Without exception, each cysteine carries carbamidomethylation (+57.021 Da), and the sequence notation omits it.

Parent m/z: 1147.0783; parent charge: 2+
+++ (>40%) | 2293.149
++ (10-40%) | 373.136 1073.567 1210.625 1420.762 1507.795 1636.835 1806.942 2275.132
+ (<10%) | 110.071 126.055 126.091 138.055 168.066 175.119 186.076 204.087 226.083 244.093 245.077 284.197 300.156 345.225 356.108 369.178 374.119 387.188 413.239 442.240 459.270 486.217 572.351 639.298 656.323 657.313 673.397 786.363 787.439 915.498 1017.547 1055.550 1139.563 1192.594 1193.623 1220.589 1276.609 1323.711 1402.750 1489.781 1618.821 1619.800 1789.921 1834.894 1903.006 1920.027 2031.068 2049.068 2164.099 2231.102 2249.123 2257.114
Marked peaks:
  175.119 y1
  459.270 y4
  572.351 y5
  673.397 y6
  1073.567 y10
  442.240 y4-NH3
  1055.550 y10-H2O
Possible sequences:
  MPPATYDTAGLTMPTATLGNLR picked at isotope +1 [0.25]
  QFDLAWQYGPCTGITRLQ(-nh3)R [0.10]
  QFDLAWQ(-nh3)YGPCTGITRLQR [0.05]
  Q(-nh3)FDLAWQYGPCTGITRLQR [0.05]

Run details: The sample was taken from Homo sapiens. Digested with trypsin. Data were collected on Orbitrap Exploris 480. Where isotope peaks gave a fragment's charge, it was converted to its singly charged m/z.